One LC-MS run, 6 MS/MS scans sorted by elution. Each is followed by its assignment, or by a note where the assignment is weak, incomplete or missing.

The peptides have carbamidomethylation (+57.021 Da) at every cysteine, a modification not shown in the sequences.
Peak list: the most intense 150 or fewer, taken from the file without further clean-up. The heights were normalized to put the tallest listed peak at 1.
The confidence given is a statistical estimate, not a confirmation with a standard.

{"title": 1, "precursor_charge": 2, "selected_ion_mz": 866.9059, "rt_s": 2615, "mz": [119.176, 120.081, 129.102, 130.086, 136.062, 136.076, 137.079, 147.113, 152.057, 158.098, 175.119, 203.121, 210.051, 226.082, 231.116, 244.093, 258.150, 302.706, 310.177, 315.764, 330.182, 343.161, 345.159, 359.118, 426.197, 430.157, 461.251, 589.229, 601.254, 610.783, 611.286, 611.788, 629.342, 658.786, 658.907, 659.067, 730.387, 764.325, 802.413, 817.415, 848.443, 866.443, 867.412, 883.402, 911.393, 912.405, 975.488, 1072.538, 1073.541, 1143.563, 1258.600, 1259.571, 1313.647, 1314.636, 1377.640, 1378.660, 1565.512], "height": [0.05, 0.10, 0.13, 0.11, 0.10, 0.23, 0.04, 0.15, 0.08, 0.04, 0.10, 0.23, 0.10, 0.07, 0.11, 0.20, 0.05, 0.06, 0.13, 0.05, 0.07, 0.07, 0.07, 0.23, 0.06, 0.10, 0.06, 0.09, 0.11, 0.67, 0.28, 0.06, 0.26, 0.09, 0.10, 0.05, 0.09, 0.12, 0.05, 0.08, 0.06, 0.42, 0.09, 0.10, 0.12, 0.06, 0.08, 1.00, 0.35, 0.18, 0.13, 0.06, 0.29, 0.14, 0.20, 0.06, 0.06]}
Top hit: MVNEDAPGTSTPAAQSR at M+1, probability 99%
Chemical formula: C69H114N22O28S; Neutral mass: 1731.797 Da (M+1 peak)
Identified fragments: {"175.119": "y1", "203.121": "a2", "231.116": "b2", "343.161": "VNE internal", "345.159": "b3", "359.118": "NED internal", "430.157": "NEDA internal", "461.251": "y4", "589.229": "b5", "629.342": "y6", "730.387": "y7", "817.415": "y8", "975.488": "y10", "1072.538": "y11", "1073.541": "y11 isotope", "1143.563": "y12", "1258.600": "y13"}

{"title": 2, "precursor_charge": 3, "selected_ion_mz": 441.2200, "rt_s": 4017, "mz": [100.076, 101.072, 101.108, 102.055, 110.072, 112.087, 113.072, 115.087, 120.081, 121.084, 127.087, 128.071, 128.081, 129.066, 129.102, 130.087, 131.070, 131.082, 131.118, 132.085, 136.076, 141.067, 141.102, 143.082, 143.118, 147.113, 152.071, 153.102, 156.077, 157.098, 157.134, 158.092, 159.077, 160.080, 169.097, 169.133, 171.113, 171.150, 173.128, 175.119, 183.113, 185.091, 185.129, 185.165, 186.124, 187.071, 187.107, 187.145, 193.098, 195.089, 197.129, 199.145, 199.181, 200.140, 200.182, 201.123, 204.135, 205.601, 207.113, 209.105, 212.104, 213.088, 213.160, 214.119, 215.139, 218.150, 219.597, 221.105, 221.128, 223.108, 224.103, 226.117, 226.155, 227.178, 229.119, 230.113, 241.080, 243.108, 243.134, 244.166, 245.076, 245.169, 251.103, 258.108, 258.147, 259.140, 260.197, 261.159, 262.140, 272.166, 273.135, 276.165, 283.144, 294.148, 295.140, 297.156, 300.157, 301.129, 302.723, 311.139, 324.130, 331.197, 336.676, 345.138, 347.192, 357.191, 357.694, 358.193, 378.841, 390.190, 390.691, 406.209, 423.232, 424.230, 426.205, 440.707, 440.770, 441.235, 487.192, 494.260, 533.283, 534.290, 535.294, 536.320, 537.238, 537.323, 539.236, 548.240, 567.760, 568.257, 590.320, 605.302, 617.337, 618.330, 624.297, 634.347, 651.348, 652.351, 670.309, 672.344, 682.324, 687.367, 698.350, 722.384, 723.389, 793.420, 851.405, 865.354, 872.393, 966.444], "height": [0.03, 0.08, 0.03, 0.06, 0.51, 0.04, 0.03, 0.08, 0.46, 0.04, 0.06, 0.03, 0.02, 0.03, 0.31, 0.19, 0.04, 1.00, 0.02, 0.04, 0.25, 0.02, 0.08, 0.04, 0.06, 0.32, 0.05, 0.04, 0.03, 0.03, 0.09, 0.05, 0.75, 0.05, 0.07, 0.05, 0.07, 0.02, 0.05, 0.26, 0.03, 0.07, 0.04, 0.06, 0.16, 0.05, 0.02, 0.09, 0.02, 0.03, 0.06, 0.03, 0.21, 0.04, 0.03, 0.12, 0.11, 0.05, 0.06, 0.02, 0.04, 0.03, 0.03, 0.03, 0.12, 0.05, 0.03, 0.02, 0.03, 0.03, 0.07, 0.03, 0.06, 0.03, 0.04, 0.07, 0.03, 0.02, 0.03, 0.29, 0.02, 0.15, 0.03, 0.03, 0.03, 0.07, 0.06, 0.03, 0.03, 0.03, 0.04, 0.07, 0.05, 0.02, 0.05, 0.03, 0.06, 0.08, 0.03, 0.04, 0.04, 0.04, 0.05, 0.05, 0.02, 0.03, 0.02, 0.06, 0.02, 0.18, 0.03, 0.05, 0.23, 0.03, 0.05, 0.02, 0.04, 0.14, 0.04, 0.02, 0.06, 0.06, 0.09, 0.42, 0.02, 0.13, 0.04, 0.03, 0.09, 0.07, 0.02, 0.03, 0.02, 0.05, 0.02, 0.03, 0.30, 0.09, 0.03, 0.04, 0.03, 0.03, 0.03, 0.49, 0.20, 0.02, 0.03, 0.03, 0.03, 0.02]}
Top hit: unassigned
Neutral mass: 1320.638 Da

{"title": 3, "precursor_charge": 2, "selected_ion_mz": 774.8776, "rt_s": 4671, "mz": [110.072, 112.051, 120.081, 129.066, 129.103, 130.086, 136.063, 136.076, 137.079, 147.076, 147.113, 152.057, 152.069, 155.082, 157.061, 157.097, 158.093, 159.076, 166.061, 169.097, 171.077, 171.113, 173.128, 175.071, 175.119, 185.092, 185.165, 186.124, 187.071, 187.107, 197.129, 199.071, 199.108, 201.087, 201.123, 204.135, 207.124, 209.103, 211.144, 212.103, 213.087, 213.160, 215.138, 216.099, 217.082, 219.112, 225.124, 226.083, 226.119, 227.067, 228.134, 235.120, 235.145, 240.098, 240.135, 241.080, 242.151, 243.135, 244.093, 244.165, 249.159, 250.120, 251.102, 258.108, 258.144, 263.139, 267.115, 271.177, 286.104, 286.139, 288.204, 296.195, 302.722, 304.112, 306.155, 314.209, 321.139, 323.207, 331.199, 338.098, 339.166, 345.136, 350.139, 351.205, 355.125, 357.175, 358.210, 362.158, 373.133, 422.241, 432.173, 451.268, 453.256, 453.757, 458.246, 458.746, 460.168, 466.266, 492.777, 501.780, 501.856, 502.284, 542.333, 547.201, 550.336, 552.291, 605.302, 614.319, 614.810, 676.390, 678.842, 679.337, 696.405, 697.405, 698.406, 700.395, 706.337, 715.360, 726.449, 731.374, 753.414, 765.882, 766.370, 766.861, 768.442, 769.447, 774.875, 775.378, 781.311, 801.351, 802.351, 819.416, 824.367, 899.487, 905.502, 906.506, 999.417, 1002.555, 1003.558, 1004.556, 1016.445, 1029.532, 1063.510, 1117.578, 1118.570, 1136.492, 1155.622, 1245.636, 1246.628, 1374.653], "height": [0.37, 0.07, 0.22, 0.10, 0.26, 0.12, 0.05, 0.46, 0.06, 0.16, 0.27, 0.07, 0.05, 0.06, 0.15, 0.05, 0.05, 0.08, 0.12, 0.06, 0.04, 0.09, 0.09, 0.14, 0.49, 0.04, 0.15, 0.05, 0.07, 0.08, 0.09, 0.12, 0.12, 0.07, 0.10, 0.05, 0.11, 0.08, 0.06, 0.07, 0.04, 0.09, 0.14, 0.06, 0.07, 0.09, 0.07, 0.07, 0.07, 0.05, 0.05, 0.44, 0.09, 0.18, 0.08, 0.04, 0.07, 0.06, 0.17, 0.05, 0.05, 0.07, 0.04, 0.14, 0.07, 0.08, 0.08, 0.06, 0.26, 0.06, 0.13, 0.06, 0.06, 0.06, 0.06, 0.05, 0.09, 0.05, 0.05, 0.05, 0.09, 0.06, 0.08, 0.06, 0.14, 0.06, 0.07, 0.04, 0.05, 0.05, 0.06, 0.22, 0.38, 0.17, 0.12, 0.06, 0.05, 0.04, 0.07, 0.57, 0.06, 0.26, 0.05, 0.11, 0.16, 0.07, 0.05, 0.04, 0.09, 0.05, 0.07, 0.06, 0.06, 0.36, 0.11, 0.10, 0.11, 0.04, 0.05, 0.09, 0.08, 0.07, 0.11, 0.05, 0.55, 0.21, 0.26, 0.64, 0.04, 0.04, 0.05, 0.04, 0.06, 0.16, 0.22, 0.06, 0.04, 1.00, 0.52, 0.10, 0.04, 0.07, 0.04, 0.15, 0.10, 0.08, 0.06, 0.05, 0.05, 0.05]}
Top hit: SSEQDPHAFVYIR, probability 99%
Chemical formula: C69H101N19O22; Neutral mass: 1547.741 Da
Identified fragments: {"110.072": "imm. H", "120.081": "imm. F", "136.076": "imm. Y", "137.079": "imm. Y isotope", "147.076": "a2", "157.061": "b2-H2O", "158.093": "y1-NH3", "175.071": "b2", "175.119": "y1", "185.092": "DP-CO internal", "199.071": "SE-H2O internal", "207.124": "PH-CO internal", "209.103": "HA internal", "213.087": "DP internal", "216.099": "QD-CO internal", "217.082": "SE internal", "219.112": "AF internal", "235.120": "PH internal", "235.145": "VY-CO internal", "240.098": "EQ-H2O internal", "244.093": "QD internal", "258.108": "EQ internal", "263.139": "VY internal", "271.177": "y2-NH3", "286.104": "b3-H2O", "288.204": "y2", "304.112": "b3", "306.155": "PHA internal", "432.173": "b4", "451.268": "y3", "453.256": "y7++", "453.757": "y7++ isotope", "460.168": "SEQD internal", "501.780": "y8++", "502.284": "y8++ isotope", "547.201": "b5", "550.336": "y4", "552.291": "PHAFV internal", "614.319": "y10-H2O++", "614.810": "y10-NH3++", "678.842": "y11-H2O++", "679.337": "y11-H2O++ isotope", "697.405": "y5", "698.406": "y5 isotope", "715.360": "PHAFVY internal", "766.370": "parent-NH3++", "768.442": "y6", "769.447": "y6 isotope", "774.875": "parent++", "781.311": "b7", "905.502": "y7", "906.506": "y7 isotope", "999.417": "b9", "1002.555": "y8", "1003.558": "y8 isotope", "1004.556": "y8 2nd isotope", "1117.578": "y9", "1245.636": "y10"}

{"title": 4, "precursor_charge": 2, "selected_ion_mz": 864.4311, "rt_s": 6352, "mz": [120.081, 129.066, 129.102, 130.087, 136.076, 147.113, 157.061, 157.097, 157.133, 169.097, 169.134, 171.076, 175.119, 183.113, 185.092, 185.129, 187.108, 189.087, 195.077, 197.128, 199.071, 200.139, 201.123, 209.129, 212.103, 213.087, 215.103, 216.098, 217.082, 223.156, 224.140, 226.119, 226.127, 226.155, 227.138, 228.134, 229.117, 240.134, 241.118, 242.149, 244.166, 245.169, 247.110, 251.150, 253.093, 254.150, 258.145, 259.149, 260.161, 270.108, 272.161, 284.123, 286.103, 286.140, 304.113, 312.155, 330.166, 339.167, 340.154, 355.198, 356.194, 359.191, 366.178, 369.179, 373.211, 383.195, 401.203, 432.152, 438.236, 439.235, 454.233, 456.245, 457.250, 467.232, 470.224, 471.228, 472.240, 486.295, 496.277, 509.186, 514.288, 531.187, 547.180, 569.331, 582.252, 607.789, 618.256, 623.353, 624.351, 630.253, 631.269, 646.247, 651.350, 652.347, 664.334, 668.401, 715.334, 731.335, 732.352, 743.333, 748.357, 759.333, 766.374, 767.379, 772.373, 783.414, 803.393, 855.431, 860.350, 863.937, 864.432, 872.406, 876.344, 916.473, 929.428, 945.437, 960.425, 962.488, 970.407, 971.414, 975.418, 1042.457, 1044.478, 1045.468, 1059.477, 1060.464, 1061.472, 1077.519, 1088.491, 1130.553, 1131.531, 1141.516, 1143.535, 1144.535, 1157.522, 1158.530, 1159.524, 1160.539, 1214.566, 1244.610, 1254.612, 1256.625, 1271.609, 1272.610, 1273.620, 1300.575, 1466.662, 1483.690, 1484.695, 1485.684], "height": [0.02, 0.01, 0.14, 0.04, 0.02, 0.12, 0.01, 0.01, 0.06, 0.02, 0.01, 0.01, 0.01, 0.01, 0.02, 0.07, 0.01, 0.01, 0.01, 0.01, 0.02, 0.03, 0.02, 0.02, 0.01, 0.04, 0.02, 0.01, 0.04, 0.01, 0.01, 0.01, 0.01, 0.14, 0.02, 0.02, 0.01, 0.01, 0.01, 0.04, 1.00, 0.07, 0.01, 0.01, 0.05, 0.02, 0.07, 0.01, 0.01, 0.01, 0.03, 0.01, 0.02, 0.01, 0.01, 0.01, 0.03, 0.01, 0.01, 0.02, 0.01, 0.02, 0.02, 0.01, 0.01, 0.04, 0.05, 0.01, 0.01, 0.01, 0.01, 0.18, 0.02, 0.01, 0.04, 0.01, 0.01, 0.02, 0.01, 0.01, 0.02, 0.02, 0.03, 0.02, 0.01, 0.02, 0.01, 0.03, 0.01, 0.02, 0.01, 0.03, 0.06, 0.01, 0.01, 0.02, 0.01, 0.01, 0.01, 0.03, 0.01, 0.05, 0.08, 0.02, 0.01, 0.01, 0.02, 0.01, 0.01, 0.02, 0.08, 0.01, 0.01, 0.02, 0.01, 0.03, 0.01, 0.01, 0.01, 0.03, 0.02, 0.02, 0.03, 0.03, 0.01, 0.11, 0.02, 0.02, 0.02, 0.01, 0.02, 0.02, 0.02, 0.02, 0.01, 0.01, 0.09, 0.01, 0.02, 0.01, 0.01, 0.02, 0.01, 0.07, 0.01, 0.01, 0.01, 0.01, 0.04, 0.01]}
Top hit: no confident match
Neutral mass: 1726.848 Da

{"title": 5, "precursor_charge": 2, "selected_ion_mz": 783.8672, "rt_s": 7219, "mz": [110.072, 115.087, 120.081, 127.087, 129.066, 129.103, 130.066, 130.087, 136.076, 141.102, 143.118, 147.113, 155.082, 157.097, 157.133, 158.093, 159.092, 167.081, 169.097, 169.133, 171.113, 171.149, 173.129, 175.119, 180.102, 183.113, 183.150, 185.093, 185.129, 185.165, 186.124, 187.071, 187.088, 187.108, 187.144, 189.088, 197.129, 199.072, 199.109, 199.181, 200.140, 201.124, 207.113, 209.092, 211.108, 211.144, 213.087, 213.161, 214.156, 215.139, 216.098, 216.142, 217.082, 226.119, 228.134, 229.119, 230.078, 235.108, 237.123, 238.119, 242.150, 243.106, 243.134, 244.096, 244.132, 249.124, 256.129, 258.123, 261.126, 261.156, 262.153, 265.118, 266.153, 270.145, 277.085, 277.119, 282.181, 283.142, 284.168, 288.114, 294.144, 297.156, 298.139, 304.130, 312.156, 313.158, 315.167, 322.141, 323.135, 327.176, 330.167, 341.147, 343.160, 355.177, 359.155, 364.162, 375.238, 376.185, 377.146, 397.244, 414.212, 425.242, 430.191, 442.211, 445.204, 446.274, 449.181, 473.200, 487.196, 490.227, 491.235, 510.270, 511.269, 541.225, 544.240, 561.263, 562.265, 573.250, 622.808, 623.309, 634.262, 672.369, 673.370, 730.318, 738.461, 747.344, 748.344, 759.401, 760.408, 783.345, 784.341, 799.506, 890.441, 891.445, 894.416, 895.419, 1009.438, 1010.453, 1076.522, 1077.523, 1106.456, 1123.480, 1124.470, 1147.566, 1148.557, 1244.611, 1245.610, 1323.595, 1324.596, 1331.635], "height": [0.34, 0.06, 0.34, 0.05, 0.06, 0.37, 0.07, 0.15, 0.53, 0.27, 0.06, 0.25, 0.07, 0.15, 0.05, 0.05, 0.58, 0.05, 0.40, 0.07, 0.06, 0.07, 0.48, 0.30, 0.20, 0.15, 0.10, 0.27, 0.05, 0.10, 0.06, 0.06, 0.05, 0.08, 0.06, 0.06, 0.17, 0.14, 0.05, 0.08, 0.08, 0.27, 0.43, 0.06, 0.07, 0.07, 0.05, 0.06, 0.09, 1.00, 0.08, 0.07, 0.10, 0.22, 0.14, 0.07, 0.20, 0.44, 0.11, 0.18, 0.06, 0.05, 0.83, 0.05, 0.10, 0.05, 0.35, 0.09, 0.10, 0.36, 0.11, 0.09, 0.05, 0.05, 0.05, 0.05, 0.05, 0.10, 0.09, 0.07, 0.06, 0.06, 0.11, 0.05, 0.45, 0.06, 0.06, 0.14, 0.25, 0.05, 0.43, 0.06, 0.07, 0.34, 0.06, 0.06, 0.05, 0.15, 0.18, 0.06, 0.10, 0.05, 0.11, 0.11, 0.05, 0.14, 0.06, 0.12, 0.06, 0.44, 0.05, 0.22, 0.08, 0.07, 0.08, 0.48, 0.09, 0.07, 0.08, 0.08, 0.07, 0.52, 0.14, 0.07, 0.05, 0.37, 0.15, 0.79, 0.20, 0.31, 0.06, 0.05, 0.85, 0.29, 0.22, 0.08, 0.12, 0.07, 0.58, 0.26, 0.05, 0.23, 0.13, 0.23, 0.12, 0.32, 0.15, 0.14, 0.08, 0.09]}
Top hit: LESLNDFWANDNK at M+1, probability 99%
Chemical formula: C69H100N18O24; Neutral mass: 1565.720 Da (M+1 peak)
Identified fragments: {"120.081": "imm. F", "129.103": "y1-H2O", "130.087": "y1-NH3", "147.113": "y1", "159.092": "imm. W", "215.139": "a2", "216.142": "a2 isotope", "243.134": "b2", "244.132": "y2-NH3", "261.156": "y2", "297.156": "SLN-H2O internal", "312.156": "b3-H2O", "313.158": "b3-H2O isotope", "315.167": "SLN internal", "330.167": "b3", "343.160": "LND internal", "359.155": "y3-NH3", "376.185": "y3", "377.146": "NDF internal", "425.242": "b4-H2O", "430.191": "SLND internal", "449.181": "DFW internal", "473.200": "y4-NH3", "487.196": "WAND internal", "490.227": "y4", "491.235": "y4 isotope", "544.240": "y5-NH3", "561.263": "y5", "562.265": "y5 isotope", "730.318": "y6-NH3", "747.344": "y6", "748.344": "y6 isotope", "894.416": "y7", "895.419": "y7 isotope", "1009.438": "y8", "1106.456": "y9-NH3", "1123.480": "y9", "1323.595": "y11", "1324.596": "y11 isotope"}

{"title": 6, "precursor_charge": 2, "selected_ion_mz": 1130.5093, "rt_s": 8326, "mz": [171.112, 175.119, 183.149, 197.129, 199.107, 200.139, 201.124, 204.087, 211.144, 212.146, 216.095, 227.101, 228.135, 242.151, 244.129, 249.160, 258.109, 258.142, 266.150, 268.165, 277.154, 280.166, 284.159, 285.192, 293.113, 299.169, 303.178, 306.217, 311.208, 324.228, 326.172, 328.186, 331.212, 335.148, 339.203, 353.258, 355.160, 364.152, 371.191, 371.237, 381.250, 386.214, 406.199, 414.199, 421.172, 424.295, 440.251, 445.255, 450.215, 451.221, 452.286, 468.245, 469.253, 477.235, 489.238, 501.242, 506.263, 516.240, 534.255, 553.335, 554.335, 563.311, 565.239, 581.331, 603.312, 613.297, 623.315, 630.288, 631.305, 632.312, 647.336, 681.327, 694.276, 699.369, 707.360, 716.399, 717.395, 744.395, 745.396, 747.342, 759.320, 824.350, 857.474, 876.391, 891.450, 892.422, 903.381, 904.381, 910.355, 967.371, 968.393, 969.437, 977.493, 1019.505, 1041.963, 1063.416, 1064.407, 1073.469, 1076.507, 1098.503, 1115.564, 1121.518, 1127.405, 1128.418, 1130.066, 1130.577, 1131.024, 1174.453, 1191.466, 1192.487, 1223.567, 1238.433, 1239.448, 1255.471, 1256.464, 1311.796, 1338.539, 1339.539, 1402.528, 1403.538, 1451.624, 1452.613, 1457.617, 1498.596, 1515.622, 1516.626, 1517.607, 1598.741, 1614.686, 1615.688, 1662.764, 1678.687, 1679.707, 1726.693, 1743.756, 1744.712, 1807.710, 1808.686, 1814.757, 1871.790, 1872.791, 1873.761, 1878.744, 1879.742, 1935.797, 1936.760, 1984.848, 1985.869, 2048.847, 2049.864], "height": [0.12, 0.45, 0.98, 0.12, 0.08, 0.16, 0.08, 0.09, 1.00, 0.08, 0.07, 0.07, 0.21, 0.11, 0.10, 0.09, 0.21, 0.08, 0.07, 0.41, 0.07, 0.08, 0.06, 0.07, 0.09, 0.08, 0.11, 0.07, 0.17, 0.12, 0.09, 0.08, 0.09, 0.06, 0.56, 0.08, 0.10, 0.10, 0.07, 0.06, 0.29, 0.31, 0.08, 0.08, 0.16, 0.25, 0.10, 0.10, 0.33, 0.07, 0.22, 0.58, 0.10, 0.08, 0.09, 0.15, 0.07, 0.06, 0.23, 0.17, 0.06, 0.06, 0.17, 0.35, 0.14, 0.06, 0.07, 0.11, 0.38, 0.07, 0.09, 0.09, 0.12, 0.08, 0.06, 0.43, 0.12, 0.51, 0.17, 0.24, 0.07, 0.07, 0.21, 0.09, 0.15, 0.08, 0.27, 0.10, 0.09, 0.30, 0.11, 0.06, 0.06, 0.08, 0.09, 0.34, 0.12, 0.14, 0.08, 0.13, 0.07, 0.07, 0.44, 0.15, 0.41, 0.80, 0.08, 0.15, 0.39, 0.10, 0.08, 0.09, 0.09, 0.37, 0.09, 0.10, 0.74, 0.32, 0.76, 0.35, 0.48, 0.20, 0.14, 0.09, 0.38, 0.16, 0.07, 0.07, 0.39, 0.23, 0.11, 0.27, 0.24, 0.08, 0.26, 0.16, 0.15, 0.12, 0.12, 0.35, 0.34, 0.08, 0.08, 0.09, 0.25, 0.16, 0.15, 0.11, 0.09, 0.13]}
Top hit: LPIGAEYLFQCGSEEDM[Oxidation]QR at M+1, probability 99%
Chemical formula: C96H147N25O34S2; Neutral mass: 2259.004 Da (M+1 peak)
Identified fragments: {"175.119": "y1", "183.149": "a2", "211.144": "b2", "212.146": "b2 isotope", "242.151": "IGA internal", "258.109": "GAE internal", "268.165": "PIG internal", "303.178": "y2", "306.217": "b3-H2O", "324.228": "b3", "339.203": "PIGA internal", "353.258": "a4", "364.152": "AEY internal", "371.191": "IGAE internal", "381.250": "b4", "386.214": "y3-CH4SO", "406.199": "EYL internal", "421.172": "GAEY internal", "450.215": "y3", "451.221": "y3 isotope", "452.286": "b5", "468.245": "PIGAE internal", "469.253": "PIGAE internal isotope", "477.235": "AEYL internal", "501.242": "y4-CH4SO", "553.335": "a6", "554.335": "a6 isotope", "563.311": "b6-H2O", "565.239": "y4", "581.331": "b6", "630.288": "y5-CH4SO", "631.305": "PIGAEY internal", "632.312": "PIGAEY internal isotope", "694.276": "y5", "716.399": "a7", "744.395": "b7", "745.396": "b7 isotope", "857.474": "b8", "903.381": "y8-CH4SO", "904.381": "y8-CH4SO isotope", "910.355": "y7", "967.371": "y8", "968.393": "y16++", "1063.416": "y9-CH4SO", "1073.469": "y18++", "1115.564": "b10-NH3", "1127.405": "y9", "1128.418": "y9 isotope", "1191.466": "y10-CH4SO", "1238.433": "y10-NH3", "1255.471": "y10", "1338.539": "y11-CH4SO", "1339.539": "y11-CH4SO isotope", "1402.528": "y11", "1403.538": "y11 isotope", "1451.624": "y12-CH4SO", "1498.596": "y12-NH3", "1515.622": "y12", "1516.626": "y12 isotope", "1614.686": "y13-CH4SO", "1615.688": "y13-CH4SO isotope", "1678.687": "y13", "1807.710": "y14", "1814.757": "y15-CH4SO", "1871.790": "y16-CH4SO", "1872.791": "y16-CH4SO isotope", "1878.744": "y15", "1879.742": "y15 isotope", "1935.797": "y16", "2048.847": "y17", "2049.864": "y17 isotope"}

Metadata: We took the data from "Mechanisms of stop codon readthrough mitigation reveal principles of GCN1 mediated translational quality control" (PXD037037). The study covers Caenorhabditis elegans and Homo sapiens. The study examines how metazoan cells clear proteins made by stop codon readthrough into the 3′UTR, involving the BAG6 chaperone complex and the ribosome collision sensor GCN1. Proteomics covers affinity pull-downs (GFP-Trap interactome and mRNA pull-down of a YFP reporter) from C. elegans and samples from human HEK293 cells. The peptides come from proteins digested with trypsin. Recorded with HCD fragmentation (instrument: Q Exactive HF).